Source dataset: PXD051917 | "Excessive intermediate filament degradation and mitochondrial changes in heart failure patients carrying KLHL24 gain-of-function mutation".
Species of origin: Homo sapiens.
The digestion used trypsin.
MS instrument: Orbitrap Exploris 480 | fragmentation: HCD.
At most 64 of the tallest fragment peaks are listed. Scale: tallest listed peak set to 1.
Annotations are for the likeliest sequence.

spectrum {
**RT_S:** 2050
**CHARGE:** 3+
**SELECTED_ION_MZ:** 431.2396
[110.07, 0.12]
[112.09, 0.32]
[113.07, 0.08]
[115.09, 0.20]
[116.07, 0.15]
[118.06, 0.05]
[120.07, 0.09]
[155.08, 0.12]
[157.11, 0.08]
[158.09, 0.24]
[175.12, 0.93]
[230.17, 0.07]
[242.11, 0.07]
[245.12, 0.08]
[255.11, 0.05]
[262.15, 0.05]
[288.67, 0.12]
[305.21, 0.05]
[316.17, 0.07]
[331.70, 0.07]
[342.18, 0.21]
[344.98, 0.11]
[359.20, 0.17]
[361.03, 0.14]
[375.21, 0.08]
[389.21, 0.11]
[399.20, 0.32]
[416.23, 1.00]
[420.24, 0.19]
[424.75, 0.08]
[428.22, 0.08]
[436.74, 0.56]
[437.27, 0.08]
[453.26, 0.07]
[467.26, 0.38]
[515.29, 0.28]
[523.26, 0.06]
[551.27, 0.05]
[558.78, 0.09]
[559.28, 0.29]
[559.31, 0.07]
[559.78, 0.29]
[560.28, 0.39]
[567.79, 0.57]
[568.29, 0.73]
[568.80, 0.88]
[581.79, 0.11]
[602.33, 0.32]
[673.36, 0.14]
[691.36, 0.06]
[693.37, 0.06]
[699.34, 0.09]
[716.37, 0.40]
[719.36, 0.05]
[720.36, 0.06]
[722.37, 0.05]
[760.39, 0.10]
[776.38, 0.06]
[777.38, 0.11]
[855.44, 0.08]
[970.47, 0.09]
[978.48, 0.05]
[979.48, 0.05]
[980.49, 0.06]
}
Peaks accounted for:
ion	m/z
immonium R-NH3	112.09
GP internal	155.08
y1-H2O	157.11
y1-NH3	158.09
y1	175.12
GPS internal	242.11
y2-NH3	245.12
y2	262.15
b2 2+	288.67
whole tag	305.21
y3-NH3	342.18
y3	359.20
b4 2+	389.21
y4-NH3	399.20
y4	416.23
b1	420.24
y8-NH3 2+	428.22
y8 2+	436.74
b6 2+	467.26
y5	515.29
b2-NH3	559.31
y6	602.33
b3-NH3	673.36
y7-NH3	699.34
y7	716.37
b4-NH3	760.39
y8-NH3	855.44
Ranked matches:
  (+304.21)-DRNSVGPSR | 0.99
PTMs: a TMTpro tag on the N-terminus | Elemental formula: C46[13C]7H91N17[15N]2O18 | Theoretical neutral mass: 1290.6965 Da | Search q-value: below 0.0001 | Species: Homo sapiens